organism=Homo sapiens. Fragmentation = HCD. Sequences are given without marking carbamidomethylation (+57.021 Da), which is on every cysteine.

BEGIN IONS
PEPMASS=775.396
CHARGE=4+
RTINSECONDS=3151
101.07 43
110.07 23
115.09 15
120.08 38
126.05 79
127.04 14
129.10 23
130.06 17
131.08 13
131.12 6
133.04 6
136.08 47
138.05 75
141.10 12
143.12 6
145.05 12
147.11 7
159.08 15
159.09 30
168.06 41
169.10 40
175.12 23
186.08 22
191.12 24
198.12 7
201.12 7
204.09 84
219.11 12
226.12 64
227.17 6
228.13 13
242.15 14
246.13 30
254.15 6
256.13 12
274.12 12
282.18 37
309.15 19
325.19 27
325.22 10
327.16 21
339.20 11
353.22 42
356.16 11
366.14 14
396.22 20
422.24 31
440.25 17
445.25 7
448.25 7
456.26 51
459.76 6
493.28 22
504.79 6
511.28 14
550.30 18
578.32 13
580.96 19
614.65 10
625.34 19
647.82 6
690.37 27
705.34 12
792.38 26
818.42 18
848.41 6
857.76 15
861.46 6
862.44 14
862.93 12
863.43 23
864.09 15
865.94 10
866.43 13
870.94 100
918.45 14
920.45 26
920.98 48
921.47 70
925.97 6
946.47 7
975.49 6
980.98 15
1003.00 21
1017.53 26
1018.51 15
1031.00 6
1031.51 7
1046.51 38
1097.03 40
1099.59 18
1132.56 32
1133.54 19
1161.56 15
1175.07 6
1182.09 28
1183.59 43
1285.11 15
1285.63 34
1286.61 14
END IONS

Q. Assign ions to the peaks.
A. 175.12 y1 | 456.26 y4 | 690.37 y6 | 818.42 y8 | 946.47 y9 | 1017.53 y10 | 870.94 y17^2 | 580.96 y17^3 | 921.47 y18^2 | 614.65 y18^3 | 1003.00 y19^2 | 1046.51 y20^2 | 1097.03 y21^2 | 1132.56 y22^2 | 1182.09 y23^2 | 863.43 y25^3 | 159.08 b2 | 256.13 b3 | 327.16 b4 | 440.25 b5 | 511.28 b6 | 975.49 b30^3 | 625.34 y12-H2O^2 | 862.44 y17-NH3^2 | 1285.63 y25-H2O^2 | 309.15 b4-H2O | 422.24 b5-H2O | 493.28 b6-H2O | 131.08 a2 | 228.13 a3 | 226.12 internal-GAP | 282.18 internal-PAL | 325.19 internal-PQV | 353.22 internal-APAL | 396.22 internal-APQV | 578.32 internal-PALAPQ | 101.07 imm Q | 110.07 imm H | 136.08 imm Y

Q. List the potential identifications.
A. SAPALAPQVATSYTPSSTTHIAQGAPHPPSR
Est. probability: 99%
Runners-up: -

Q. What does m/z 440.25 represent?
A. The ion b5 accounts for m/z 440.25: the first 5 residues (SAPAL), charge 1+.